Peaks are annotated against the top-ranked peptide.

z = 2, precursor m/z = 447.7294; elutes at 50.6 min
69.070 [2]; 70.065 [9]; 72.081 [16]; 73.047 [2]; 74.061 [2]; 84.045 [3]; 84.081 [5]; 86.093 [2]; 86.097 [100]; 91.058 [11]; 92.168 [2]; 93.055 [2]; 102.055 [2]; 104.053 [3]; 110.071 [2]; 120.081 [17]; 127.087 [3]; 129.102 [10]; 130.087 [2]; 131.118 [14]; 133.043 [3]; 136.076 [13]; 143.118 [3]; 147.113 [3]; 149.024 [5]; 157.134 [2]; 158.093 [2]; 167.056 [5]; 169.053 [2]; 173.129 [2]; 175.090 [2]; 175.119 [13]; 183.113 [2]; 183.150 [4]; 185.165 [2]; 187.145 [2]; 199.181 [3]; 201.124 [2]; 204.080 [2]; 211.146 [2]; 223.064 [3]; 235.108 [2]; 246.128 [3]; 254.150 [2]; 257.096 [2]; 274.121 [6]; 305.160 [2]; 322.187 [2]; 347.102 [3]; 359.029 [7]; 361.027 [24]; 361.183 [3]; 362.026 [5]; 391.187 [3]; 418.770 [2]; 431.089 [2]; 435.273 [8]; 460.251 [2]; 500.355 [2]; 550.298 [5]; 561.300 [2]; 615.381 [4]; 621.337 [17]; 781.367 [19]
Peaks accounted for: y1 175.119; y2 322.187; y3 435.273; y4 550.298; y5 621.337; y6 781.367; y6^2 391.187; b2 274.121; y1-NH3 158.093; y2-NH3 305.160; a2 246.128; internal C[+57.0215]AD 347.102; imm(L/I) 86.097; imm(F) 120.081; imm(C(cam)) 133.043
Likeliest peptide: IC[+57.0215]ADLFR
Certainty: 0.65
Not ruled out: LC[+57.0215]ADLFR - 0.30
These differ only by I and L, which have the same mass.
Neutral mass: 893.444 Da

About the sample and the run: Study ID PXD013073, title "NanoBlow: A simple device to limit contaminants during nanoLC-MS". The analysed material came from Mus musculus. The peptides come from proteins digested with trypsin. Instrument: Q Exactive (fragmentation by HCD).